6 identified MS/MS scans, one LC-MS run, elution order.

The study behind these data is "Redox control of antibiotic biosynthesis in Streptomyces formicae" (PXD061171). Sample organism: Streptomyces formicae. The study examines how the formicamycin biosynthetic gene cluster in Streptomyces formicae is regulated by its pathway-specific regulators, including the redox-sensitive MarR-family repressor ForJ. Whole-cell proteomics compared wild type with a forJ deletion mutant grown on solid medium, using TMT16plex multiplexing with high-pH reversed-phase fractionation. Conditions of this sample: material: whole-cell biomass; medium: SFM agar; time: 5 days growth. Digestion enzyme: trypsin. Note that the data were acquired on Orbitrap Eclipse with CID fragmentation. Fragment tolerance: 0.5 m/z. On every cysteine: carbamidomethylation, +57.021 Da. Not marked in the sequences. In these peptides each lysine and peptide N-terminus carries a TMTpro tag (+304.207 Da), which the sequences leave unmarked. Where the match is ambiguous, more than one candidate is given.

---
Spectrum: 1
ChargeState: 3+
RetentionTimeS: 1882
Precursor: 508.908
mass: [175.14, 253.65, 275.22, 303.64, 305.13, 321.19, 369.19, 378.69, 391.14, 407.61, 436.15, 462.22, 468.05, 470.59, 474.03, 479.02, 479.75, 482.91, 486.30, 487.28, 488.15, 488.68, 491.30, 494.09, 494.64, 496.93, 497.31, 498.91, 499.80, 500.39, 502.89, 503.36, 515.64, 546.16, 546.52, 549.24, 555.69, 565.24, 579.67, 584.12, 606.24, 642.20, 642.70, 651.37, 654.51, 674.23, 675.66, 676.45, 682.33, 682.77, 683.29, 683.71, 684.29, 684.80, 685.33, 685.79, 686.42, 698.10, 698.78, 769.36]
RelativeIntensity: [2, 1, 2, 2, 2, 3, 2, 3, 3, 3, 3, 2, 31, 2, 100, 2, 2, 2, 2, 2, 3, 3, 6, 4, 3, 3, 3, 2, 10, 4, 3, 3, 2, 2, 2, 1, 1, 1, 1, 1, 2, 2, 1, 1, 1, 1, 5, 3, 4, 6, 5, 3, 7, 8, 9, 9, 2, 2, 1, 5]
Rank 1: EGYDYSHHGR
Match confidence: very likely, 90%
Next best: none
Calculated monoisotopic mass: 1523.7078 Da | Neutral mass: 1523.702 Da
Fragment assignments:
| m/z | ion |
|---|---|
| 175.14 | y1 |
| 378.69 | y6++ |
| 436.15 | y7++ |
| 491.30 | b2 |
| 769.36 | b4 |

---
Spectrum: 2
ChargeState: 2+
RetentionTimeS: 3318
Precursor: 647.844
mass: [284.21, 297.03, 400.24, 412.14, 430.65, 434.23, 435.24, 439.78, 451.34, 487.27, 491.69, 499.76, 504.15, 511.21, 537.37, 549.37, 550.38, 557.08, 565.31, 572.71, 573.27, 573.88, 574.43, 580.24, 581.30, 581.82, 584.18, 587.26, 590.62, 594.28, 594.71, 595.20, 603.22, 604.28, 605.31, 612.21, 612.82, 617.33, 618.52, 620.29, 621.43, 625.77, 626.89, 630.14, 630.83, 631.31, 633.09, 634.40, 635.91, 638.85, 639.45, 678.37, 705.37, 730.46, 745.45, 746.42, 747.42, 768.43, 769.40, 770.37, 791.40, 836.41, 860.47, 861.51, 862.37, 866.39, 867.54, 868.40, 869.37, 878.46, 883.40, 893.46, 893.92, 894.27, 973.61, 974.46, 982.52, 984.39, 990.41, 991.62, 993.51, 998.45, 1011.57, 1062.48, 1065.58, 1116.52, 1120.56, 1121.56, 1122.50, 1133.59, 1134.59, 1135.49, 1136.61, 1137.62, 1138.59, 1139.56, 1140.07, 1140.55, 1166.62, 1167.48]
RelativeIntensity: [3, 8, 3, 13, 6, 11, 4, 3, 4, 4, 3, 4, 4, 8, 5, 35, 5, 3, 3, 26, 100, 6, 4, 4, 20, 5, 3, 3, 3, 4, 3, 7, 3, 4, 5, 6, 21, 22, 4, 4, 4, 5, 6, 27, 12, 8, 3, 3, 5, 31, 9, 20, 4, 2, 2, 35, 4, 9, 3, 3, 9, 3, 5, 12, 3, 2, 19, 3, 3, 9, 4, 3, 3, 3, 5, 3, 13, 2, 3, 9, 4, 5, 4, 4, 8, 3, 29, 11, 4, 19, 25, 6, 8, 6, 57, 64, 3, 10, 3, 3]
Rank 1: EDEISLER
Match confidence: near certain, 99%
Next best: none
Calculated monoisotopic mass: 1293.6737 Da | Neutral mass: 1293.673 Da
Fragment assignments:
| m/z | ion |
|---|---|
| 400.24 | y3-NH3 |
| 434.23 | b1 |
| 435.24 | b1 isotope |
| 487.27 | y4-NH3 |
| 549.37 | b2 |
| 550.38 | b2 isotope |
| 617.33 | y5 |
| 618.52 | y5 isotope |
| 638.85 | prec-H2O++ |
| 678.37 | b3 |
| 746.42 | y6 |
| 747.42 | y6 isotope |
| 791.40 | b4 |
| 860.47 | b5-H2O |
| 861.51 | y7 |
| 862.37 | y7 isotope |
| 878.46 | b5 |
| 973.61 | b6-H2O |
| 974.46 | b6-H2O isotope |
| 991.62 | b6 |
| 1120.56 | b7 |
| 1121.56 | b7 isotope |

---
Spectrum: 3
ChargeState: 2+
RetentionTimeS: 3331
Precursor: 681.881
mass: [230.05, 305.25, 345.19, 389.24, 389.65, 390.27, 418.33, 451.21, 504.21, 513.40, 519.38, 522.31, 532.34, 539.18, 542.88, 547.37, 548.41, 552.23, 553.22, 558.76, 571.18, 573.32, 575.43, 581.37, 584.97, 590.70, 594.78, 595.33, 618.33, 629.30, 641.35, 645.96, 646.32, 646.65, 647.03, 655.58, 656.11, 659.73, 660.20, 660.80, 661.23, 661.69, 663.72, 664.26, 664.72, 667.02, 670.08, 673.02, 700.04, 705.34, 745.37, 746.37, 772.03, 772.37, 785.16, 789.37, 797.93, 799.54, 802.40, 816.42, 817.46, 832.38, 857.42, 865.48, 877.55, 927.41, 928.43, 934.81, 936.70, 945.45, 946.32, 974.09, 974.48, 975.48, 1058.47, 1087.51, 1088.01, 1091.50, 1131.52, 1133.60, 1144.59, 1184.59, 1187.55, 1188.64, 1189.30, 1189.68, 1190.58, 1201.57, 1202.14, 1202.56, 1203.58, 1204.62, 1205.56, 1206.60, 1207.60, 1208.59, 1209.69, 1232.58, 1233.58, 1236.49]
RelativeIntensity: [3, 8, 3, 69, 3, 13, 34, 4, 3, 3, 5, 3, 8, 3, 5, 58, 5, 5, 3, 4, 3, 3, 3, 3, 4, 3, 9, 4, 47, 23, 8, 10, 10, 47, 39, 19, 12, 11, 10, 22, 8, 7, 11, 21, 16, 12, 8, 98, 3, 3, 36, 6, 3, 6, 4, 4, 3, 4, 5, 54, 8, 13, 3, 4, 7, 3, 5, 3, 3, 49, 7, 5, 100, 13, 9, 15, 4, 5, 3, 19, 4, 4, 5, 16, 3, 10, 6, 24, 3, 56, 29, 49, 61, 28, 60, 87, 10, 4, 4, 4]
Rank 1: LEAPSGDITR
Match confidence: near certain, 99%
Next best: none
Calculated monoisotopic mass: 1361.7475 Da | Neutral mass: 1361.747 Da
Fragment assignments:
| m/z | ion |
|---|---|
| 389.24 | y3 |
| 418.33 | b1 |
| 504.21 | y4 |
| 519.38 | a2 |
| 547.37 | b2 |
| 548.41 | b2 isotope |
| 618.33 | b3 |
| 673.02 | prec-H2O++ |
| 745.37 | y7 |
| 746.37 | y7 isotope |
| 802.40 | b5 |
| 816.42 | y8 |
| 817.46 | y8 isotope |
| 927.41 | y9-H2O |
| 928.43 | y9-NH3 |
| 945.45 | y9 |
| 946.32 | y9 isotope |
| 974.48 | b7 |
| 975.48 | b7 isotope |
| 1087.51 | b8 |
| 1188.64 | b9 |

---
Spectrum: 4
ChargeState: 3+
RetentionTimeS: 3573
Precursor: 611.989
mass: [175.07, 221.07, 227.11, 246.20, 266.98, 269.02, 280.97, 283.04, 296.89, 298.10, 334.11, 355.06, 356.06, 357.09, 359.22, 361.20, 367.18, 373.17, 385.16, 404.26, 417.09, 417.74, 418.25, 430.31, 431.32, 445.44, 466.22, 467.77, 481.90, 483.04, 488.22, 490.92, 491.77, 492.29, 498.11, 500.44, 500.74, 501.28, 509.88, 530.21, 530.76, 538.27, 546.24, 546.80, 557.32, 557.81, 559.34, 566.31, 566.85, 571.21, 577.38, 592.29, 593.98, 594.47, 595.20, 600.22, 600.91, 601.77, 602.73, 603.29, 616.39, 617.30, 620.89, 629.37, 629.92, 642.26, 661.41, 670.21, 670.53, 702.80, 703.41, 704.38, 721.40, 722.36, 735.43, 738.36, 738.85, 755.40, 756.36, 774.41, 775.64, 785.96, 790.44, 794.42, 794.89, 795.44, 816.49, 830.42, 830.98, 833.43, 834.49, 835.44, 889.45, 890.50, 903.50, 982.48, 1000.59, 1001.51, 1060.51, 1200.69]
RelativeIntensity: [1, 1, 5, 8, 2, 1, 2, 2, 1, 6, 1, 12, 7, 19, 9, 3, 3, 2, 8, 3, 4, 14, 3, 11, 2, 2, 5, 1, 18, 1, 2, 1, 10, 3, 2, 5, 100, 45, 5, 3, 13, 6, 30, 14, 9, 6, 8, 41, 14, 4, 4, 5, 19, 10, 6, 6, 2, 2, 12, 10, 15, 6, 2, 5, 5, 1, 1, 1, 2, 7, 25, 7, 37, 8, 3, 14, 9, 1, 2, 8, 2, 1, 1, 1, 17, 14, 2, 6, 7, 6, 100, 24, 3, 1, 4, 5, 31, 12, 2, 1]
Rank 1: DTAELPEASGEAIAR
Match confidence: near certain, 99%
Next best: none
Calculated monoisotopic mass: 1832.9441 Da | Neutral mass: 1832.945 Da
Fragment assignments:
| m/z | ion |
|---|---|
| 246.20 | y2 |
| 359.22 | y3 |
| 417.74 | b5++ |
| 430.31 | y4 |
| 431.32 | y4 isotope |
| 491.77 | y10-H2O++ |
| 500.74 | y10++ |
| 530.76 | b7++ |
| 557.32 | y11++ or b8-H2O++ |
| 559.34 | y5 |
| 566.31 | b8++ |
| 592.29 | b3 |
| 616.39 | y6 |
| 617.30 | y6 isotope |
| 629.37 | b10-H2O++ |
| 702.80 | b11++ |
| 703.41 | y7 or b4-H2O |
| 721.40 | b4 |
| 722.36 | b4 isotope |
| 738.36 | b12++ |
| 774.41 | y8 |
| 794.89 | b13++ |
| 830.42 | b14++ |
| 834.49 | b5 |
| 835.44 | b5 isotope |
| 903.50 | y9 |
| 982.48 | y10-H2O |
| 1000.59 | y10 |
| 1001.51 | y10 isotope |
| 1060.51 | b7 |

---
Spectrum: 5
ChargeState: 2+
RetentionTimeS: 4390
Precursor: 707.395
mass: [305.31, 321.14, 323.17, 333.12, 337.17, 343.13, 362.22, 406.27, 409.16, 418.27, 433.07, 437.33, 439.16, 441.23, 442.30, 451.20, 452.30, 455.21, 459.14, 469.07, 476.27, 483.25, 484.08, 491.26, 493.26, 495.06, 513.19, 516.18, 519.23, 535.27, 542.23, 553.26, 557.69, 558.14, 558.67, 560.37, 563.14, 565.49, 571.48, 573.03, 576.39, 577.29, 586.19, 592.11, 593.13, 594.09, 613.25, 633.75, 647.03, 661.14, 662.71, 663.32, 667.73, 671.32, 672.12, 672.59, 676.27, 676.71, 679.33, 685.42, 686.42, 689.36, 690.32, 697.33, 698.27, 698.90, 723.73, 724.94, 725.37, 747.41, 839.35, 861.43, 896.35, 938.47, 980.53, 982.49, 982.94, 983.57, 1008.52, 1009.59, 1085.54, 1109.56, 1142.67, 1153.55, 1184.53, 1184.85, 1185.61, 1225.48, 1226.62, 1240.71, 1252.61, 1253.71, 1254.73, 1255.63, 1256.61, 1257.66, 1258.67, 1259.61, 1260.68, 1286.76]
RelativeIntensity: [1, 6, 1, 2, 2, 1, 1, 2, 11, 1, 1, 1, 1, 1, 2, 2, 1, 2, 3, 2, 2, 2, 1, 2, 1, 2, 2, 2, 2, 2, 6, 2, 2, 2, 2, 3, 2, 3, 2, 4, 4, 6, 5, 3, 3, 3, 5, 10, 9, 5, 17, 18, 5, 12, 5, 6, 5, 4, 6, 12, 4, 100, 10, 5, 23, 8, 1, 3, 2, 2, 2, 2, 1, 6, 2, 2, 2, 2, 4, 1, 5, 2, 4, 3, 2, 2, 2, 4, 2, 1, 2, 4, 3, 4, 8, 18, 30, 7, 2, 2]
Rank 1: TFNTAVFGPR
Match confidence: very likely, 90%
Next best: none
Calculated monoisotopic mass: 1412.7737 Da | Neutral mass: 1412.775 Da
Fragment assignments:
| m/z | ion |
|---|---|
| 459.14 | y4-NH3 |
| 476.27 | y4 |
| 535.27 | b2-H2O |
| 553.26 | b2 |
| 698.27 | prec-H2O++ |
| 747.41 | y7 |
| 839.35 | b5 |
| 938.47 | b6 |
| 1008.52 | y9 |
| 1009.59 | y9 isotope |
| 1085.54 | b7 |
| 1142.67 | b8 |

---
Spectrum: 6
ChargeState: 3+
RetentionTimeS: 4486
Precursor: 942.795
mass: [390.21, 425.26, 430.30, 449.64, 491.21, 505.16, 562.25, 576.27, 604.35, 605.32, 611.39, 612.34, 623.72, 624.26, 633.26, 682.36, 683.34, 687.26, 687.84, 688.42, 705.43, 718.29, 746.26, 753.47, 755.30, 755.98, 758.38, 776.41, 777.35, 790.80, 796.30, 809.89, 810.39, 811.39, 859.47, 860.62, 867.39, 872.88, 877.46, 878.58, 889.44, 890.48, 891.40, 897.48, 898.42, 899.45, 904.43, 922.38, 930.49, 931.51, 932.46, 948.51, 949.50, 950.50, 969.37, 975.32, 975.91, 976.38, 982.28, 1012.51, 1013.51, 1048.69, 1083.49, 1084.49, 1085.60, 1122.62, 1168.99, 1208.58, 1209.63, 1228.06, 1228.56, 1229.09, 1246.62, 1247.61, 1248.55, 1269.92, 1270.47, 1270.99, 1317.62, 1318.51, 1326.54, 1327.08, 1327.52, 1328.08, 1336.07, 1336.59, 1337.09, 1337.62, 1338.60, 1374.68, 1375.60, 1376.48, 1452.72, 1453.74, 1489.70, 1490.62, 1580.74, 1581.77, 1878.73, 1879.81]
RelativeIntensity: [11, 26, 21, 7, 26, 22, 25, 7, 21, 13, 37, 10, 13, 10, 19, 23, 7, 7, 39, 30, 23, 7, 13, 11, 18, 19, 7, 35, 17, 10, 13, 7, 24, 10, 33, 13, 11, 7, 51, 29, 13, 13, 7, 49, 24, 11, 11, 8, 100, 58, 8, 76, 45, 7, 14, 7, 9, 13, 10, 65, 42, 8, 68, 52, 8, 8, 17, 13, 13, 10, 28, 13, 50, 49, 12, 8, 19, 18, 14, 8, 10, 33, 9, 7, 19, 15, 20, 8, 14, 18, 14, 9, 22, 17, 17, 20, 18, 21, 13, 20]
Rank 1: ADLTATAPYEDGAYADSGAAWHLR
Match confidence: near certain, 99%
Next best: none
Calculated monoisotopic mass: 2825.3581 Da | Neutral mass: 2825.363 Da
Fragment assignments:
| m/z | ion |
|---|---|
| 425.26 | y3 |
| 449.64 | y8++ |
| 491.21 | b2 |
| 576.27 | a3 |
| 604.35 | b3 |
| 611.39 | y4 |
| 612.34 | y4 isotope |
| 682.36 | y5 |
| 683.34 | y5 isotope |
| 687.84 | y13++ |
| 705.43 | b4 |
| 753.47 | y6 |
| 755.30 | b12++ |
| 758.38 | b5-H2O |
| 776.41 | b5 |
| 777.35 | b5 isotope |
| 790.80 | b13++ |
| 809.89 | y15++ |
| 810.39 | y7 |
| 811.39 | y7 isotope |
| 859.47 | b6-H2O |
| 860.62 | b6-H2O isotope |
| 872.88 | b14++ |
| 877.46 | b6 |
| 878.58 | b6 isotope |
| 897.48 | y8 |
| 898.42 | y8 isotope |
| 930.49 | b7-H2O |
| 931.51 | b7-H2O isotope |
| 948.51 | b7 |
| 949.50 | b7 isotope |
| 975.91 | y18++ |
| 1012.51 | y9 |
| 1013.51 | y9 isotope |
| 1083.49 | y10 |
| 1084.49 | y10 isotope |
| 1168.99 | y22++ |
| 1208.58 | b9 |
| 1228.56 | y11-H2O |
| 1246.62 | y11 |
| 1247.61 | y11 isotope |
| 1317.62 | y12 |
| 1318.51 | y12 isotope |
| 1327.08 | b23++ |
| 1374.68 | y13 |
| 1375.60 | y13 isotope |
| 1452.72 | b11 |
| 1453.74 | b11 isotope |
| 1489.70 | y14 |
| 1490.62 | y14 isotope |
| 1580.74 | b13 |
| 1581.77 | b13 isotope |
| 1878.73 | y17 |